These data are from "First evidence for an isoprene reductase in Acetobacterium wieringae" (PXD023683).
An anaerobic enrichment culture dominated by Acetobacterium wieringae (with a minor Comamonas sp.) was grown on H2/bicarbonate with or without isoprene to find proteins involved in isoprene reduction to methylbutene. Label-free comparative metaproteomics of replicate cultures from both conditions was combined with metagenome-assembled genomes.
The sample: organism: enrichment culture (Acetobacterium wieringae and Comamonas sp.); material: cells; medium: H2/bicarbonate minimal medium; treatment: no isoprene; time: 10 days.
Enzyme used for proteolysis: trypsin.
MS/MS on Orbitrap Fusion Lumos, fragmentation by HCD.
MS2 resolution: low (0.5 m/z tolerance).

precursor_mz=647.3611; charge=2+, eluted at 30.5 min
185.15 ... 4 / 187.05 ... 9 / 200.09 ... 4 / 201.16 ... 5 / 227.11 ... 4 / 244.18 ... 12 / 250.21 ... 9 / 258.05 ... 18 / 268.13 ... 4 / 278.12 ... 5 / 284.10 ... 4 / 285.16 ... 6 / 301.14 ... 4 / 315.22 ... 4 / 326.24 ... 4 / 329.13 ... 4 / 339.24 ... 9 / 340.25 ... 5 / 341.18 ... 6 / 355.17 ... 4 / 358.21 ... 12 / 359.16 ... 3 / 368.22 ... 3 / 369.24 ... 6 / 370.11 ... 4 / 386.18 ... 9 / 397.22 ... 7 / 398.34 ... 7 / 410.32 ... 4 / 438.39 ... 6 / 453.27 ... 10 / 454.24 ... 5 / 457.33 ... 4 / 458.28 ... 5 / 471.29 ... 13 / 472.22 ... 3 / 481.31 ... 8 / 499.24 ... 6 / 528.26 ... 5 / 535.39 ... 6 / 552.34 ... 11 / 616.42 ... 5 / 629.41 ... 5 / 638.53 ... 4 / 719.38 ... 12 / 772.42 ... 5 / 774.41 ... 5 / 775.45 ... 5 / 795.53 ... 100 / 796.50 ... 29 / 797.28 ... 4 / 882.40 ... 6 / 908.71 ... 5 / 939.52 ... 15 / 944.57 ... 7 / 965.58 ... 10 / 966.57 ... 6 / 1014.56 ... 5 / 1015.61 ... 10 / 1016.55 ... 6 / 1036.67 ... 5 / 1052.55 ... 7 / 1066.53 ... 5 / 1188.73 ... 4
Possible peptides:
- GEAAGIPAVAVNPK, 99%
Modified residues: none
Theoretical neutral mass: 1292.7089 Da
Backbone bonds with an ion: 9 of 13
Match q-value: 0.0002
Order not fixed by the main ion series: G1-E2, P7-V9, P13-K14
Ions assigned: 187.05 [b2]; 227.11 [y2-NH3]; 244.18 [y2]; 258.05 [b3]; 301.14 [a4]; 329.13 [b4]; 341.18 [y3-NH3]; 358.21 [y3]; 359.16 [y3 M+1]; 368.22 [b5-H2O]; 386.18 [b5]; 457.33 [y4]; 471.29 [a6]; 481.31 [b6-H2O]; 499.24 [b6]; 528.26 [y5]; 795.53 [y8]; 796.50 [y8 M+1]; 965.58 [y10]; 966.57 [y10 M+1]; 1036.67 [y11]